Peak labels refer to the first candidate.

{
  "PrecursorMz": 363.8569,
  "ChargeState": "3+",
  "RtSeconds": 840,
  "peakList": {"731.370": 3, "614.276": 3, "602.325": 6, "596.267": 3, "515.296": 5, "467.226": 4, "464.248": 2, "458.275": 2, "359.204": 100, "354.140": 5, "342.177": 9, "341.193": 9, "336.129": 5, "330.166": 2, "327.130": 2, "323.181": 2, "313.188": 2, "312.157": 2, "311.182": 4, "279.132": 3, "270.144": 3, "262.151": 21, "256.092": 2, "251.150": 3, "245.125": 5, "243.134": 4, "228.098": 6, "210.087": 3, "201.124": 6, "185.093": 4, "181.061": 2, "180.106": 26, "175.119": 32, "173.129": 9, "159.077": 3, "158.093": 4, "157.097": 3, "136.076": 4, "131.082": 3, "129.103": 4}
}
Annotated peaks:
175.119	y1 +R
262.151	y2 +S
359.204	y3 +P
180.106	y3++
458.275	y4 +V
515.296	y5 +G
602.325	y6 +S
159.077	b2 +AS
158.093	y1-NH3
245.125	y2-NH3
341.193	y3-H2O
342.177	y3-NH3
228.098	b3-H2O
614.276	b7-H2O
131.082	a2
129.103	internal-GV-CO
157.097	internal-GV
173.129	internal-SL-CO
185.093	internal-PS
201.124	internal-SL
243.134	internal-LE
312.157	internal-SLE-H2O
330.166	internal-SLE
Sequence: ASSLESGVPSR (0.99)
Formula: C44H76N14O18
Calculated monoisotopic mass: 1088.5462 Da
Error: +2.4 ppm
Backbone bonds with an ion: 7 of 10
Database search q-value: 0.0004
Neutral mass: 1088.549 Da
Residues the ladder does not order: A1-S2, S3-E5

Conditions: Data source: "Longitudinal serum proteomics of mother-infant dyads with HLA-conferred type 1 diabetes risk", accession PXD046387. Sample source (organism): Homo sapiens. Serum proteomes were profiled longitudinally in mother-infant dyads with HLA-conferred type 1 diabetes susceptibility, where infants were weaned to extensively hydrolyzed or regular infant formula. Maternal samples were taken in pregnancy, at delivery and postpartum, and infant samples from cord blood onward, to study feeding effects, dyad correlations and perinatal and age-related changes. Sample details: material: serum; clinical group: HLA-conferred type 1 diabetes risk; time: time of delivery. Proteolytic enzyme: trypsin. Acquisition: HCD on Q Exactive HF.